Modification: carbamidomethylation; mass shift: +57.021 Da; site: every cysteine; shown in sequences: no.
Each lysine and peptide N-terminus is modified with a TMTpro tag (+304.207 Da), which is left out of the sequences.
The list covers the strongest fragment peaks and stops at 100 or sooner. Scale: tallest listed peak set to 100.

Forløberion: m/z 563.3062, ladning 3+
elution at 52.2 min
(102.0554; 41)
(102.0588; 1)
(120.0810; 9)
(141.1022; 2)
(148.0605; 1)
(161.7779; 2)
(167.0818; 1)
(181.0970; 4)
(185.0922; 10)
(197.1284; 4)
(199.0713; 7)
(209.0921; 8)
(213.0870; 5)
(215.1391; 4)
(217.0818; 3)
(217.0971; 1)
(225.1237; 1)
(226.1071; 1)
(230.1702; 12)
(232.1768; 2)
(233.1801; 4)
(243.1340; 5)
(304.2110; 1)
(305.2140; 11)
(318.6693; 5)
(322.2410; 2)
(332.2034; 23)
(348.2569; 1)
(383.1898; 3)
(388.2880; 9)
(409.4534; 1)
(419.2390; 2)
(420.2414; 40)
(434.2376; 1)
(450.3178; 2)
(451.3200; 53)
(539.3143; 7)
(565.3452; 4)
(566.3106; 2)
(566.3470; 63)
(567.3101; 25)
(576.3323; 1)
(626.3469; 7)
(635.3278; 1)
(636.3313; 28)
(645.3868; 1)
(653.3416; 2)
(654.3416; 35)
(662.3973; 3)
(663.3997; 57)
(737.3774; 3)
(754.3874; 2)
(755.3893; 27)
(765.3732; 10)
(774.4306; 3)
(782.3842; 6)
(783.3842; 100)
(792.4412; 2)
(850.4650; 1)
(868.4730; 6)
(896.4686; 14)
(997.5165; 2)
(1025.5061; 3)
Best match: DFSELEPDK
Reliability: near certain
Mods: only the fixed ones | Elemental formula: C63[13C]14H120N12[15N]4O25 | Calculated mass: 1686.8962 Da | Mass error: +0.4 ppm | Bonds covered: 8 of 8 | Precursor neutral mass: 1686.897 Da
Assigned peaks: [(102.0554, "imm. E"), (120.0810, "imm. F"), (185.0922, "int PD-28"), (199.0713, "int SE-18"), (213.0870, "int PD"), (215.1391, "int EL-28"), (217.0818, "int SE"), (225.1237, "int EL-18"), (243.1340, "int EL"), (305.2140, "whole tag"), (332.2034, "y(3)^2+"), (420.2414, "b(1)"), (451.3200, "y(1)"), (539.3143, "a(2)"), (566.3470, "y(2)"), (567.3101, "b(2)"), (626.3469, "a(3)"), (636.3313, "b(3)-18"), (645.3868, "y(3)-18"), (654.3416, "b(3)"), (663.3997, "y(3)"), (755.3893, "a(4)"), (765.3732, "b(4)-18"), (774.4306, "y(4)-18"), (783.3842, "b(4)"), (792.4412, "y(4)"), (868.4730, "a(5)"), (896.4686, "b(5)"), (997.5165, "a(6)"), (1025.5061, "b(6)")]

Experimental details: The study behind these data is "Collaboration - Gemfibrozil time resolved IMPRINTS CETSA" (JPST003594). Organism: Homo sapiens. Time-resolved IMPRINTS-CETSA (thermal shift proteomics) study of PC3 prostate cancer cells treated with 1 mM gemfibrozil, to find proteins whose thermal stability changes over time after treatment. DMSO control and four treatment times (30 min, 2 h, 6 h, 12 h) in three biological replicates were TMT16-multiplexed per heating temperature and fractionated before LC-MS. Conditions of this sample: strain: PC3; fraction: 5. Cleavage enzyme: trypsin. MS instrument: Q Exactive | fragmentation: HCD.